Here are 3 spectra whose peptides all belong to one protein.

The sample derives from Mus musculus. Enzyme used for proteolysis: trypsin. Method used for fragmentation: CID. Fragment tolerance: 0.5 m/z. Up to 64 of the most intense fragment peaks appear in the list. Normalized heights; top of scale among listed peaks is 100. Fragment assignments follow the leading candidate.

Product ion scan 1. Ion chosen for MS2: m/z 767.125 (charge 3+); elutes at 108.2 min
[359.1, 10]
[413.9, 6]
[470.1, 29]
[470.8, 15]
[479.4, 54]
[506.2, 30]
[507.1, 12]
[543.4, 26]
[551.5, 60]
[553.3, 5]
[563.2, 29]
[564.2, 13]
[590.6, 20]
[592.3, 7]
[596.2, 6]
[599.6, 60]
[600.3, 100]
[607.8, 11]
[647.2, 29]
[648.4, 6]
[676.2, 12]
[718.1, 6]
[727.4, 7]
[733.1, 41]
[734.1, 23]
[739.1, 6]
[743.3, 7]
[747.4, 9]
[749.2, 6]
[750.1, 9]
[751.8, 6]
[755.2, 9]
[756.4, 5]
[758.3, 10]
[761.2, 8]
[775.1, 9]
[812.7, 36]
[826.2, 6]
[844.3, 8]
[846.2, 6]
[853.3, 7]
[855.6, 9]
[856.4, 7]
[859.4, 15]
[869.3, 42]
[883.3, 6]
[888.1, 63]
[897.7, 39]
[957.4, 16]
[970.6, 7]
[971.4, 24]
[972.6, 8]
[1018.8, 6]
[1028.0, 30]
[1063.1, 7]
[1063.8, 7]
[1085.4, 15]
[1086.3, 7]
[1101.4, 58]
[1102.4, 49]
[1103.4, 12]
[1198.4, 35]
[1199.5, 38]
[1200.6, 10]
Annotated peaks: 359.1 -> y3 +IAR; 506.2 -> y4 +F; 563.2 -> y5 +G; 676.2 -> y6 +L; 733.1 -> y7 +G; 846.2 -> y8 +L; 1101.4 -> y11 +PAS; 551.5 -> y11²⁺; 607.8 -> y12²⁺ +I; 743.3 -> b5; 844.3 -> b6 +T; 957.4 -> b7 +I; 1085.4 -> b8 +Q; 1198.4 -> b9 +I; 727.4 -> b12²⁺ +PAS; 812.7 -> b14²⁺ +LG; 869.3 -> b15²⁺ +L; 897.7 -> b16²⁺ +G; 971.4 -> b17²⁺ +F; 1028.0 -> b18²⁺ +I; 1063.1 -> b19²⁺ +A; 596.2 -> b4-H2O; 761.2 -> prec-H2O³⁺; 507.1 -> y4 isotope; 564.2 -> y5 isotope; 734.1 -> y7 isotope; 1086.3 -> b8 isotope; 1102.4 -> y11 isotope
Best hit: [TMT6plex]-SLALETIQIPASLGLGFIAR
Probability: 99%

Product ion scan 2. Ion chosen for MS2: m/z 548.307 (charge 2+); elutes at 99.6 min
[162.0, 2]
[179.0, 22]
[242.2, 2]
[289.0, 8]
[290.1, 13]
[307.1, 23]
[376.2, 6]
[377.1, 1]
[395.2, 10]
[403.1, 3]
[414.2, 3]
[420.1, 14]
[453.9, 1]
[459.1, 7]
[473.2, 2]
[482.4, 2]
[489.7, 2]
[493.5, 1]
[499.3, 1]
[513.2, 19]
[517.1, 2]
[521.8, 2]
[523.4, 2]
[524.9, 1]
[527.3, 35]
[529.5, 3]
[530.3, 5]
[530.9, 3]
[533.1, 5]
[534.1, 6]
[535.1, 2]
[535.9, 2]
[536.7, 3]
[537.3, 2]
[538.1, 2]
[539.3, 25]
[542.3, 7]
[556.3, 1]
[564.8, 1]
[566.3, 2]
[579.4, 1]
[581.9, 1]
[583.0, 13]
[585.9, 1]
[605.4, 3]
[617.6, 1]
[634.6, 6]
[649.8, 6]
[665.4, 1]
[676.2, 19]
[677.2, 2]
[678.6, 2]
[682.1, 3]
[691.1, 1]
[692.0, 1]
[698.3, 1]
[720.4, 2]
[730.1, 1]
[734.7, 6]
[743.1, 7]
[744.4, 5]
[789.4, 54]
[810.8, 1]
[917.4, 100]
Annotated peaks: 179.0 -> y1 +C[Carbamidomethyl]; 307.1 -> y2 +Q; 420.1 -> y3 +L; 583.0 -> y4 +Y; 682.1 -> y5 +V; 414.2 -> b2 +[TMT6plex]-AI; 513.2 -> b3 +V; 676.2 -> b4 +Y; 789.4 -> b5 +L; 917.4 -> b6 +Q; 289.0 -> y2-H2O; 290.1 -> y2-NH3; 403.1 -> y3-NH3; 539.3 -> prec-H2O²⁺; 677.2 -> b4 isotope
Best hit: [TMT6plex]-AIVYLQC[Carbamidomethyl]
Probability: 99%

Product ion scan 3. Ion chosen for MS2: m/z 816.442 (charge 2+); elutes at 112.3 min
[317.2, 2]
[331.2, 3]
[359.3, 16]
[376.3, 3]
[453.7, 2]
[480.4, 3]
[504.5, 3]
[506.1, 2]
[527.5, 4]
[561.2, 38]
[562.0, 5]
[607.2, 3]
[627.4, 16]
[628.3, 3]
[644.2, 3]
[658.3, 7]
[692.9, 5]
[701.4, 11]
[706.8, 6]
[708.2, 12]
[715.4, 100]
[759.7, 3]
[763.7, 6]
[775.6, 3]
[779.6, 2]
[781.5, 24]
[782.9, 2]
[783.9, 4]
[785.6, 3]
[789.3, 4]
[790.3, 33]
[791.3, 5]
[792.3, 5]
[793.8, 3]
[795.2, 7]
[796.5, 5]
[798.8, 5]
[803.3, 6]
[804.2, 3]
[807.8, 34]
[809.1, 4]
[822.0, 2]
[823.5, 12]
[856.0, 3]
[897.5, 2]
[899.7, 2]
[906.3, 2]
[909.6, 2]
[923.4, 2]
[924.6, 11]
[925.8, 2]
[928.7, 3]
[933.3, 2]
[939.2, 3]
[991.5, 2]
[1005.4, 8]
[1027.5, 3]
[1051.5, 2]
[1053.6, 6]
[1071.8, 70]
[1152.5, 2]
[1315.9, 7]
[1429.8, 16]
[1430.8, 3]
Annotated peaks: 317.2 -> y3 +NPS; 561.2 -> y5 +PF; 708.2 -> y6 +F; 1005.4 -> y9 +PVT; 1152.5 -> y10 +F; 480.4 -> b2 +[TMT6plex]-HI; 627.4 -> b3 +F; 823.5 -> b5 +PV; 924.6 -> b6 +T; 1071.8 -> b7 +F; 1315.9 -> b9 +PF; 1429.8 -> b10 +N; 715.4 -> b10²⁺; 1053.6 -> b7-H2O; 807.8 -> prec-H2O²⁺; 562.0 -> y5 isotope; 628.3 -> b3 isotope; 1430.8 -> b10 isotope
Best hit: [TMT6plex]-HIFPVTFPFNPS
Probability: 99%

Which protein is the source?
Unconventional myosin-Va (Myo5a, Q99104).